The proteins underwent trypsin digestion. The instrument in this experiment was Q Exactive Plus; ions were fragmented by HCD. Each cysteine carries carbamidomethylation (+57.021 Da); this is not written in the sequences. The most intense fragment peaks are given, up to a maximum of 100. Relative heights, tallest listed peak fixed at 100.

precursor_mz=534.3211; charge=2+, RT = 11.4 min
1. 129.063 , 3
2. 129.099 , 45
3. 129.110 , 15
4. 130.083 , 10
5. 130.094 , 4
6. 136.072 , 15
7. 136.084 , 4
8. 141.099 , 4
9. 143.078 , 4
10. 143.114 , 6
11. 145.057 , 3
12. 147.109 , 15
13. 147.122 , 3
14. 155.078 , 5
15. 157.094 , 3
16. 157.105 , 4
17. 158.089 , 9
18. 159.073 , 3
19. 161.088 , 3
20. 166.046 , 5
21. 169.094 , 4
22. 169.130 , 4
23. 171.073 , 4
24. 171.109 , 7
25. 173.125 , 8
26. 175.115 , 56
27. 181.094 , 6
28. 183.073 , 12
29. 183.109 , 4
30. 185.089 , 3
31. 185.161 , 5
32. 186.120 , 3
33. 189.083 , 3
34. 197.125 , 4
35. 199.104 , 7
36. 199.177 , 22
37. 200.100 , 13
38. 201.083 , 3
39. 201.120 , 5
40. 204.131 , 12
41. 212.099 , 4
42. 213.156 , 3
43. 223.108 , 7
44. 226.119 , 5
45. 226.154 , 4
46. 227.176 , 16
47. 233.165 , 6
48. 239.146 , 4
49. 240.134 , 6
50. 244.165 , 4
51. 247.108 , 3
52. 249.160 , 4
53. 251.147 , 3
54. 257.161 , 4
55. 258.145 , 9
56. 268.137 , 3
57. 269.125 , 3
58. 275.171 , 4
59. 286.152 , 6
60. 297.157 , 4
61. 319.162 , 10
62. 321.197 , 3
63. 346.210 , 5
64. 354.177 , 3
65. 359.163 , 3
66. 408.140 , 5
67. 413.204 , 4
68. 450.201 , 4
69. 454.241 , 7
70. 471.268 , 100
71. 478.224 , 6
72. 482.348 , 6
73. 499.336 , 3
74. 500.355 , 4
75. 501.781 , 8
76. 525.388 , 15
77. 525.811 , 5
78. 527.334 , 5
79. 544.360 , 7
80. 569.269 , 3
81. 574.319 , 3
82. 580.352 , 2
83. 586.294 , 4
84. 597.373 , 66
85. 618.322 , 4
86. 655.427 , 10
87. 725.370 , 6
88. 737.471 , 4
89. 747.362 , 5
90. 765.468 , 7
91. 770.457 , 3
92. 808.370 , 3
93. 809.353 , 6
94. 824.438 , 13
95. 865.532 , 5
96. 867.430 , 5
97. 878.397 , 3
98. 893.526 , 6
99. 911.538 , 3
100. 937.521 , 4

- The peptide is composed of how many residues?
  Length: 9 residues.

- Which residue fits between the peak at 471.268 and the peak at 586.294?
  The interval measures 115.026 and matches aspartate (D), residue mass 115.027.

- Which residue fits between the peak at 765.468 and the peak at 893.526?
  Gap of 128.058 observed, consistent with residue mass 128.059 for glutamine (Q).

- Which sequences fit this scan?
  LLVRDPAQR (prob. 0.99)

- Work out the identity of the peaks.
  199.177 a2
227.176 b2
233.165 b4-NH3++
286.152 y2-NH3
297.157 int. PAQ
454.241 y4-NH3
471.268 y4
482.348 b4
525.811 p-NH3++
569.269 y5-NH3
580.352 b5-NH3
586.294 y5
597.373 b5
725.370 y6-NH3
737.471 a7
765.468 b7
824.438 y7-NH3
865.532 a8
893.526 b8
937.521 y8-NH3

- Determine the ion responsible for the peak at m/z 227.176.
  The peak at m/z 227.176 belongs to b2, i.e. the first 2 residues (LL), charge 1+.

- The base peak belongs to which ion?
  For m/z 471.268, the assignment is y4: the last 4 residues (PAQR), charge 1+.

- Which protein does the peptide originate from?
  Serine/threonine-protein kinase PAK 4 (PAK4, O96013), residues 552 to 560.